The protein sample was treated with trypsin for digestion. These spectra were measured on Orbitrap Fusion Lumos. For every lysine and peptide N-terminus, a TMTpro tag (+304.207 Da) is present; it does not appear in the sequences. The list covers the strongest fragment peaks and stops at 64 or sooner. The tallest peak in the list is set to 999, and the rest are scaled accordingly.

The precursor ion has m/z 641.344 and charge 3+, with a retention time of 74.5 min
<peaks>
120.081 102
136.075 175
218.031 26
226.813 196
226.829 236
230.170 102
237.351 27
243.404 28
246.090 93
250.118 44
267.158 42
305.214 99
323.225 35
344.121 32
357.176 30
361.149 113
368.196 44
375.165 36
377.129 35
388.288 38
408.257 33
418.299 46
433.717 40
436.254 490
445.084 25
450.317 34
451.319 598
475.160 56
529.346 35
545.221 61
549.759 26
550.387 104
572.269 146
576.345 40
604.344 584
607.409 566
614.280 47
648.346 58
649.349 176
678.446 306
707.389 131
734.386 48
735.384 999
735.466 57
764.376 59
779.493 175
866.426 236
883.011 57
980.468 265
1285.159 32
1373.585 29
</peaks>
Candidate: MPAMMNYTAGVK
Assignment confidence: 99%
Mods: only the fixed ones
Molecular formula: C72[13C]14H142N16[15N]4O22S3
Theoretical neutral mass: 1921.0121 Da
Matched intensity: 70%
Bond coverage: 10 of 11
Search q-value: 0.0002
Precursor neutral mass: 1921.010 Da
Interpreted peaks:
m/z 136.075: immonium Y
m/z 246.090: MN internal
m/z 305.214: tag ion
m/z 377.129: MMN internal
m/z 408.257: a(1)
m/z 436.254: b(1)
m/z 451.319: y(1)
m/z 545.221: PAMMN internal
m/z 550.387: y(2)
m/z 576.345: a(3)
m/z 604.344: b(3)
m/z 607.409: y(3)
m/z 678.446: y(4)
m/z 707.389: a(4)
m/z 735.384: b(4)
m/z 779.493: y(5)
m/z 866.426: b(5)
m/z 980.468: b(6)